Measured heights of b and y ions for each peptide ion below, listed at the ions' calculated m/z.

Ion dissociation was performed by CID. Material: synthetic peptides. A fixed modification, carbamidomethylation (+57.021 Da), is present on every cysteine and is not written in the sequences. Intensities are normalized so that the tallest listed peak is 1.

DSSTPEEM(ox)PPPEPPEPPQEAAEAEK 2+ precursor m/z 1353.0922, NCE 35
picco 547.272: 0.020 y5
picco 618.309: 0.050 y6
picco 747.352: 0.020 y7
picco 858.410: 0.110 y16^2+
picco 875.411: 0.110 y8
picco 893.319: 0.120 b8
picco 906.936: 0.150 y17^2+
picco 972.463: 0.030 y9
picco 980.454: 0.070 y18^2+
picco 990.372: 0.020 b9
picco 1069.516: 0.500 y10
picco 1087.425: 0.010 b10
picco 1158.023: 0.510 y21^2+
picco 1198.559: 0.030 y11
picco 1208.547: 0.060 y22^2+
picco 1252.063: 0.020 y23^2+
picco 1295.611: 0.150 y12
picco 1313.520: 0.360 b12
picco 1392.664: 1.000 y13
picco 1618.760: 0.070 y15
picco 1636.668: 0.160 b15
picco 1715.812: 0.110 y16
picco 1812.865: 0.590 y17
picco 1959.900: 0.020 y18

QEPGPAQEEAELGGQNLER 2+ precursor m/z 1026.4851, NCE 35
picco 531.289: 0.020 y4
picco 580.273: 0.020 b6
picco 716.369: 0.030 y6
picco 773.390: 0.120 y7
picco 820.897: 0.040 y15^2+
picco 886.474: 0.070 y8
picco 897.935: 1.000 y17^2+
picco 962.456: 0.030 y18^2+
picco 1015.517: 0.020 y9
picco 1086.554: 0.040 y10
picco 1215.596: 0.040 y11
picco 1279.580: 0.020 b12
picco 1344.639: 0.040 y12
picco 1472.698: 0.020 y13

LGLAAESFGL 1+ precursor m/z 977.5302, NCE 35
picco 336.192: 0.042 y3
picco 355.234: 0.021 b4
picco 423.224: 0.021 y4
picco 426.271: 0.042 b5
picco 552.266: 0.104 y5
picco 555.314: 0.323 b6
picco 623.304: 0.156 y6
picco 642.346: 0.615 b7
picco 694.341: 0.094 y7
picco 789.414: 1.000 b8
picco 807.425: 0.083 y8
picco 846.436: 0.771 b9
picco 864.446: 0.135 y9

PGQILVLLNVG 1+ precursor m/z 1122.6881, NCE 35
picco 396.224: 0.020 b4
picco 509.308: 0.050 b5
picco 608.377: 0.110 b6
picco 721.461: 0.180 b7
picco 834.545: 0.240 b8
picco 948.588: 0.200 b9
picco 1047.656: 1.000 b10

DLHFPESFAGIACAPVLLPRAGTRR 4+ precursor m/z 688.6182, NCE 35
picco 229.118: 0.020 b2
picco 271.832: 0.010 y7^3+
picco 366.177: 0.030 b3
picco 407.244: 0.030 y7^2+
picco 412.595: 0.070 y11^3+
picco 413.690: 0.030 b7^2+
picco 432.268: 0.010 y3
picco 436.274: 0.030 y12^3+
picco 463.786: 0.040 y8^2+
picco 487.224: 0.030 b8^2+
picco 489.617: 0.100 y13^3+
picco 513.246: 0.200 b4
picco 520.328: 0.050 y9^2+
picco 522.743: 0.040 b9^2+
picco 551.254: 0.140 b10^2+
picco 560.326: 0.040 y5
picco 569.862: 0.120 y10^2+
picco 593.677: 0.160 y17^3+
picco 607.796: 0.130 b11^2+
picco 610.298: 0.050 b5
picco 618.388: 0.880 y11^2+
picco 643.314: 0.250 b12^2+
picco 653.907: 0.230 y12^2+
picco 671.711: 0.110 y19^3+
picco 714.725: 0.030 y20^3+
picco 716.427: 0.030 y6
picco 723.330: 0.080 b13^2+
picco 731.382: 0.030 b20^3+
picco 733.922: 1.000 y13^2+
picco 739.341: 0.060 b6
picco 747.076: 0.280 y21^3+
picco 755.061: 0.040 b21^3+
picco 758.848: 0.080 b14^2+
picco 769.441: 0.910 y14^2+
picco 774.068: 0.040 b22^3+
picco 796.099: 0.140 y22^3+
picco 807.375: 0.040 b15^2+
picco 813.480: 0.030 y7
picco 825.983: 0.090 y15^2+
picco 826.373: 0.100 b7
picco 841.785: 0.060 y23^3+
picco 854.494: 0.230 y16^2+
picco 856.909: 0.040 b16^2+
picco 859.785: 0.030 b24^3+
picco 879.480: 0.020 y24^3+
picco 890.012: 0.130 y17^2+
picco 913.451: 0.020 b17^2+
picco 926.564: 0.030 y8
picco 969.993: 0.010 b18^2+
picco 973.441: 0.030 b8
picco 1044.479: 0.060 b9
picco 1101.500: 0.160 b10
picco 1214.584: 0.050 b11
picco 1285.621: 0.020 b12